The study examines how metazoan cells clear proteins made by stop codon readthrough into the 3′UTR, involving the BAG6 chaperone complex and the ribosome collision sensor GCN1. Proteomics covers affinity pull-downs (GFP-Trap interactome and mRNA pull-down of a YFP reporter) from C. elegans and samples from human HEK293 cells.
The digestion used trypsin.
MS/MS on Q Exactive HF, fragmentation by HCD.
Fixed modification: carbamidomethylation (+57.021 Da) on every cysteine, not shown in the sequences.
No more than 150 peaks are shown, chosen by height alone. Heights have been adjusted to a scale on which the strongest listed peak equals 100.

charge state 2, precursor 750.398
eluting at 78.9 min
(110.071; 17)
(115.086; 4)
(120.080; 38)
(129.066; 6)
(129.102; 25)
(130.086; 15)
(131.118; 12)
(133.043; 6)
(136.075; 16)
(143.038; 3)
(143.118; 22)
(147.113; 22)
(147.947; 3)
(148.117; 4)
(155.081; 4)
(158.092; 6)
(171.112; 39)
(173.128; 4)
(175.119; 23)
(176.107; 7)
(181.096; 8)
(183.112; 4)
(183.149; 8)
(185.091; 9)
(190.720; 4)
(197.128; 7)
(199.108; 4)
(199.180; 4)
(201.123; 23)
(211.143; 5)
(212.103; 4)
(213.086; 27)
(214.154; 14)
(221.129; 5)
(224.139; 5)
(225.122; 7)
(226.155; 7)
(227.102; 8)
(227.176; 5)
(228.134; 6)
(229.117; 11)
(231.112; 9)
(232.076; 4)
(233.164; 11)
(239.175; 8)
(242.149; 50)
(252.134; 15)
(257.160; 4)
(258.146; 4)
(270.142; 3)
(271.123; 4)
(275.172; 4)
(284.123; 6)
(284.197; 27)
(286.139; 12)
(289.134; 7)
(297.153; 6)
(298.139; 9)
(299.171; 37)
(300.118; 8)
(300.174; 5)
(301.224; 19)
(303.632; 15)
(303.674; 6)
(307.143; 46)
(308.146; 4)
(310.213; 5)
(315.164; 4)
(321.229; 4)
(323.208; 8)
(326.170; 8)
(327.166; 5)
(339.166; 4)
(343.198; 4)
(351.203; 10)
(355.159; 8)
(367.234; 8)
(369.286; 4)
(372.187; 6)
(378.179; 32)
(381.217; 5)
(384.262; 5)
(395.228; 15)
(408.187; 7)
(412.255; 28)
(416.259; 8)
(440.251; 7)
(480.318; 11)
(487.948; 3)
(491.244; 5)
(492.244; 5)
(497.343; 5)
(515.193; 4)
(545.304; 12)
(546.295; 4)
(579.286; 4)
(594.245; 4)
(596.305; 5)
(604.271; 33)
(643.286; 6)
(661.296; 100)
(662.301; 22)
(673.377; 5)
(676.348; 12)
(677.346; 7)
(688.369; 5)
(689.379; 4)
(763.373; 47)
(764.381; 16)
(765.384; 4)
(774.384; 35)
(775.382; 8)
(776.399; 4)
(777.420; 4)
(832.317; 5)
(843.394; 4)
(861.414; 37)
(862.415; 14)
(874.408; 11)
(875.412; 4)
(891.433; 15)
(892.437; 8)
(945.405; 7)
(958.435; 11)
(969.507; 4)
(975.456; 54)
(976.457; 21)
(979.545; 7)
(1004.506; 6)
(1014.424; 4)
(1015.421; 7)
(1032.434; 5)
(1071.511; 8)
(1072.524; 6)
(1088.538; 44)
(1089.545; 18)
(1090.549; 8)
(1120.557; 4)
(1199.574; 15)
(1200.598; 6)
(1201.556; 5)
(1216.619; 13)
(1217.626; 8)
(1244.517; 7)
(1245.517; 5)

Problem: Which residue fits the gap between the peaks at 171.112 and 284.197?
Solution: The match is leucine or isoleucine (L/I): gap 113.085, residue mass 113.084.

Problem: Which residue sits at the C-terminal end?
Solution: K, lysine.

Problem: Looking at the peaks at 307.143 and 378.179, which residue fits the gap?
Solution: Difference 71.036, in line with alanine (A) (residue mass 71.037).

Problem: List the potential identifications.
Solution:
1) LGLQLNSLGPEACK 99%

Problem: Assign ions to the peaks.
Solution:
  129.102 y1-H2O
  130.086 y1-NH3
  133.043 imm(C(cam))
  143.118 a2
  147.113 y1
  148.117 y1 iso1
  155.081 int GP
  171.112 b2
  173.128 int SL-CO
  183.112 int SL-H2O
  199.108 int PE-CO
  201.123 int SL
  214.154 int LQ-CO
  227.102 int PE
  228.134 int LN
  232.076 int AC
  242.149 int LQ
  258.146 int SLG
  284.123 int GPE
  284.197 b3
  289.134 y2-H2O
  297.153 int LNS-H2O
  298.139 int PEA
  299.171 int GLQ
  300.174 int GLQ iso1
  307.143 y2
  308.146 y2 iso1
  315.164 int LNS
  355.159 int GPEA
  372.187 int NSLG
  378.179 y3
  384.262 a4
  395.228 b4-NH3
  412.255 b4
  604.271 y5
  643.286 y6-H2O
  661.296 y6
  662.301 y6 iso1
  774.384 y7
  775.382 y7 iso1
  843.394 y8-H2O
  861.414 y8
  862.415 y8 iso1
  958.435 y9-NH3
  975.456 y9
  976.457 y9 iso1
  1071.511 y10-NH3
  1088.538 y10
  1089.545 y10 iso1
  1090.549 y10 iso2
  1199.574 y11-NH3

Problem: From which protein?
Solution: NLR family member X1 (NLRX1, Q86UT6, Homo sapiens), residues 755 to 768.

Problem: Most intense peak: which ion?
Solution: The m/z 661.296 peak is y6, meaning the last 6 residues (GPEACK), charge 1+.

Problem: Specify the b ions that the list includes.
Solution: b2, b3 and b4.